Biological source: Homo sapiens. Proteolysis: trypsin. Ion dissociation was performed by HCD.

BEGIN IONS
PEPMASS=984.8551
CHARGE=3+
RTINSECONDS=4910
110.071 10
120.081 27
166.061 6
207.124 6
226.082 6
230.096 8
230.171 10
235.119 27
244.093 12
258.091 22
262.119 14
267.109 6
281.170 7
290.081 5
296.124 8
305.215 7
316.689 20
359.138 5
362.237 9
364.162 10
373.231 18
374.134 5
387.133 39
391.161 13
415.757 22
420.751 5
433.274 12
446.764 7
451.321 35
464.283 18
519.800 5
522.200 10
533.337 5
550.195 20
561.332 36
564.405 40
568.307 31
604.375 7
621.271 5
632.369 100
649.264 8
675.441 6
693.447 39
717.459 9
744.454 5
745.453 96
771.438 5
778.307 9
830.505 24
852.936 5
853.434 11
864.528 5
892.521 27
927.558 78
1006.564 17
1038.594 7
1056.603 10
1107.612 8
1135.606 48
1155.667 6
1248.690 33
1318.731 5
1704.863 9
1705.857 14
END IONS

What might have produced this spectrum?
* [+304.2071]-GAQAIFNELPC[+57.0215]EYVEPHELK[+304.2071] (confidence 99%)

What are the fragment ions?
imm. H: 110.07
imm. F: 120.08
int PH-28: 207.12
int NE-18: 226.08
int PC[+57.0215]-28: 230.10
int PH: 235.12
int NE: 244.09
int PC[+57.0215]: 258.09
int FN: 262.12
int HE: 267.11
int C[+57.0215]E: 290.08
cleaved tag: 305.22
b1: 362.24
int EPH: 364.16
int PC[+57.0215]E: 387.13
int FNE: 391.16
y4^2+: 415.76
b2: 433.27
y1: 451.32
y5^2+: 464.28
y6-18^2+: 519.80
a3: 533.34
int PC[+57.0215]EY: 550.20
b3: 561.33
y2: 564.41
a4: 604.38
b4: 632.37
int PC[+57.0215]EYV: 649.26
y3-18: 675.44
y3: 693.45
a5: 717.46
b5: 745.45
int PC[+57.0215]EYVE: 778.31
y4: 830.51
y11^2+: 852.94
a6: 864.53
b6: 892.52
y5: 927.56
b7: 1006.56
y6-18: 1038.59
y6: 1056.60
a8: 1107.61
b8: 1135.61
y7: 1155.67
b9: 1248.69
y8: 1318.73
y11: 1704.86
y11 M+1: 1705.86